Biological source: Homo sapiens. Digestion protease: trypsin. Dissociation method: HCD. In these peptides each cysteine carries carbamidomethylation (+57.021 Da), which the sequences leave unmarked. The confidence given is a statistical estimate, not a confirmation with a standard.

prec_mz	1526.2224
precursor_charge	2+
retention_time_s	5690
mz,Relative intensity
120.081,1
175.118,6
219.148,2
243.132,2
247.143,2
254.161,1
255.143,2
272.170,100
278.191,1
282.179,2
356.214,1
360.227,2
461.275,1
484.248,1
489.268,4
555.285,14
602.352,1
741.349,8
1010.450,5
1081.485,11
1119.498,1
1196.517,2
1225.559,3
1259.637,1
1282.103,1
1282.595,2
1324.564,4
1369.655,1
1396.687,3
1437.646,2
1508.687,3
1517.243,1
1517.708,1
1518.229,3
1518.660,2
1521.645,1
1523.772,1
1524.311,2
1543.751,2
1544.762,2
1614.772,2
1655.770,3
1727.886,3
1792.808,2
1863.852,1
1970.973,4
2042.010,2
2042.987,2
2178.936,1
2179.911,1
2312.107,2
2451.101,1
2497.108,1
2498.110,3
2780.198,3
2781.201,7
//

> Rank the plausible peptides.
FVLELPDCTLAHFALGADAPGDADAPDPR
Probability: 99%

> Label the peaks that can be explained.
immonium F 120.081, y1 175.118, a2 219.148, int. LE 243.132, b2 247.143, y2-H2O 254.161, y2-NH3 255.143, y2 272.170, int. LEL 356.214, b3 360.227, a4 461.275, y4 484.248, b4 489.268, y5 555.285, b5 602.352, y7 741.349, y10 1010.450, y11 1081.485, y22++ 1119.498, y12 1196.517, y24++ 1225.559, b11 1259.637, y25++ 1282.103, y25++ iso1 1282.595, y14 1324.564, b12 1396.687, y15 1437.646, y16 1508.687, precursor-NH3++ 1517.708, b13 1543.751, b13 iso1 1544.762, b14 1614.772, y17 1655.770, b15 1727.886, y18 1792.808, y19 1863.852, b18 1970.973, b19 2042.010

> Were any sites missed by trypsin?
Missed cleavages: none.